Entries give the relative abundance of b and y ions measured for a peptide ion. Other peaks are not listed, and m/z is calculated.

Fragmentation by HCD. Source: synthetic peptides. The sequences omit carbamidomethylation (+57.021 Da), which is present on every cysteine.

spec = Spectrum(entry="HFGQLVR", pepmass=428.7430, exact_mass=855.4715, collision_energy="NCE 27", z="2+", ions=[(175.119, 0.12, "y1"), (274.187, 0.02, "y2"), (285.135, 0.39, "b2"), (342.156, 0.01, "b3"), (360.214, 0.01, "y6++"), (387.271, 0.02, "y3"), (470.215, 0.03, "b4"), (515.330, 0.04, "y4"), (572.352, 0.94, "y5"), (583.299, 0.05, "b5"), (682.367, 0.04, "b6"), (719.420, 1.00, "y6")])

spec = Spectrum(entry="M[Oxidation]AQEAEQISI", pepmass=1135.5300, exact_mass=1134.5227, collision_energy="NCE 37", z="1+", ions=[(219.080, 0.41, "b2"), (219.134, 0.07, "y2"), (347.138, 1.00, "b3"), (476.181, 0.49, "b4"), (547.218, 0.24, "b5"), (676.261, 0.15, "b6"), (804.319, 0.07, "b7")])

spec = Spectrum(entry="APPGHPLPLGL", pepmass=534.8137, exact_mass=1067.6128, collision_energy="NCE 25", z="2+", ions=[(132.102, 0.05, "y1"), (169.097, 0.37, "b2"), (189.123, 0.18, "y2"), (266.150, 0.01, "b3"), (302.207, 0.02, "y3"), (323.171, 0.01, "b4"), (335.687, 0.02, "b7++"), (384.214, 0.06, "b8++"), (399.260, 0.35, "y4"), (440.756, 0.14, "b9++"), (450.769, 0.07, "y9++"), (460.230, 0.09, "b5"), (469.266, 0.11, "b10++"), (499.295, 0.46, "y10++"), (557.283, 0.01, "b6"), (609.397, 0.10, "y6"), (670.367, 0.35, "b7"), (746.456, 0.01, "y7"), (767.420, 0.02, "b8"), (803.477, 0.03, "y8"), (880.504, 0.21, "b9"), (900.530, 1.00, "y9"), (937.525, 0.09, "b10"), (997.583, 0.01, "y10")])

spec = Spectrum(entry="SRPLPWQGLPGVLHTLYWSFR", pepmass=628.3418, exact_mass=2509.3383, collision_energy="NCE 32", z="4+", ions=[(175.119, 0.04, "y1"), (244.140, 0.03, "b2"), (276.169, 0.17, "b5++"), (369.208, 0.09, "b6++"), (409.219, 0.04, "y3"), (433.238, 0.08, "b7++"), (454.277, 0.35, "b4"), (461.748, 0.21, "b8++"), (492.598, 0.10, "y12+++"), (518.290, 0.08, "b9++"), (551.330, 0.04, "b5"), (555.280, 0.04, "y8++"), (595.299, 0.05, "y4"), (611.822, 0.04, "y9++"), (661.356, 0.01, "y10++"), (689.867, 0.06, "y11++"), (730.393, 0.07, "b19+++"), (737.409, 0.17, "b6"), (738.393, 1.00, "y12++"), (758.362, 0.07, "y5"), (779.416, 0.04, "b20+++"), (794.935, 0.03, "y13++"), (823.446, 0.19, "y14++"), (865.468, 0.03, "b7"), (871.446, 0.05, "y6"), (887.475, 0.04, "y15++"), (922.489, 0.23, "b8"), (972.494, 0.12, "y7"), (1035.573, 0.05, "b9"), (1109.553, 0.11, "y8"), (1222.637, 0.06, "y9"), (1475.779, 0.02, "y12")])

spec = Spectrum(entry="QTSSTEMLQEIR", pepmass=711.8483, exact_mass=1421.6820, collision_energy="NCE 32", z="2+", ions=[(175.119, 0.41, "y1"), (230.114, 0.41, "b2"), (288.203, 0.56, "y2"), (317.146, 0.05, "b3"), (395.218, 0.01, "y6++"), (404.178, 0.02, "b4"), (417.246, 0.36, "y3"), (505.225, 0.01, "b5"), (510.263, 0.03, "y8++"), (545.304, 0.66, "y4"), (634.268, 0.01, "b6"), (647.819, 0.01, "y11++"), (658.388, 0.70, "y5"), (765.308, 0.01, "b7"), (789.429, 0.90, "y6"), (878.392, 0.01, "b8"), (918.471, 0.73, "y7"), (1019.519, 0.50, "y8"), (1106.551, 0.39, "y9"), (1193.583, 1.00, "y10"), (1294.631, 0.16, "y11")])

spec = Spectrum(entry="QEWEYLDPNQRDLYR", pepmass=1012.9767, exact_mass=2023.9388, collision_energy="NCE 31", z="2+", ions=[(175.119, 0.11, "y1"), (258.108, 0.05, "b2"), (338.182, 0.01, "y2"), (444.188, 0.04, "b3"), (451.266, 0.15, "y3"), (531.278, 1.00, "y8++"), (566.293, 0.04, "y4"), (573.230, 0.05, "b4"), (588.791, 0.01, "y9++"), (726.865, 0.06, "y11++"), (736.294, 0.04, "b5"), (791.386, 0.01, "y12++"), (849.378, 0.02, "b6"), (884.426, 0.09, "y13++"), (948.947, 0.01, "y14++"), (964.405, 0.09, "b7"), (1061.549, 0.43, "y8"), (1176.576, 0.01, "y9"), (1459.660, 0.01, "b11"), (1574.687, 0.03, "b12"), (1850.834, 0.01, "b14")])

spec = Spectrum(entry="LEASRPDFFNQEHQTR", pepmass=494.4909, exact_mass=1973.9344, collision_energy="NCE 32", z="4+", ions=[(175.119, 0.11, "y1"), (243.134, 0.29, "b2"), (271.146, 0.25, "y4++"), (276.167, 0.15, "y2"), (335.667, 0.03, "y5++"), (399.696, 0.04, "y6++"), (404.225, 0.26, "y3"), (456.718, 0.10, "y7++"), (525.587, 0.02, "y12+++"), (530.252, 0.05, "y8++"), (532.264, 0.04, "b9++"), (541.284, 0.55, "y4"), (554.597, 0.10, "y13+++"), (567.266, 0.05, "b14+++"), (578.276, 1.00, "y14+++"), (600.948, 0.01, "b15+++"), (603.786, 0.08, "y9++"), (621.291, 0.64, "y15+++"), (653.315, 0.04, "b11++"), (661.300, 0.02, "y10++"), (670.327, 0.35, "y5"), (709.826, 0.10, "y11++"), (786.365, 0.05, "b13++"), (787.877, 0.02, "y12++"), (798.385, 0.16, "y6"), (831.393, 0.06, "y13++"), (866.911, 0.03, "y14++"), (912.428, 0.16, "y7"), (1059.497, 0.02, "y8"), (1321.592, 0.03, "y10")])

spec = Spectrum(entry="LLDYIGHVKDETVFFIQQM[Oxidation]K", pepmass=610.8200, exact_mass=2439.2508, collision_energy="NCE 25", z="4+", ions=[(147.113, 0.10, "y1"), (227.175, 1.00, "b2"), (332.178, 0.23, "y5++"), (342.202, 0.12, "b3"), (405.713, 0.18, "y6++"), (422.207, 0.13, "y3"), (479.247, 0.24, "y7++"), (544.287, 0.17, "b14+++"), (550.265, 0.58, "y4"), (618.350, 0.13, "b5"), (642.335, 0.11, "b11++"), (663.349, 0.61, "y5"), (692.859, 0.19, "b12++"), (700.359, 0.10, "y17+++"), (738.701, 0.26, "y18+++"), (742.393, 0.43, "b13++"), (776.396, 0.19, "y19+++"), (810.418, 0.68, "y6"), (815.927, 0.52, "b14++"), (889.462, 0.31, "b15++"), (957.486, 0.18, "y7")])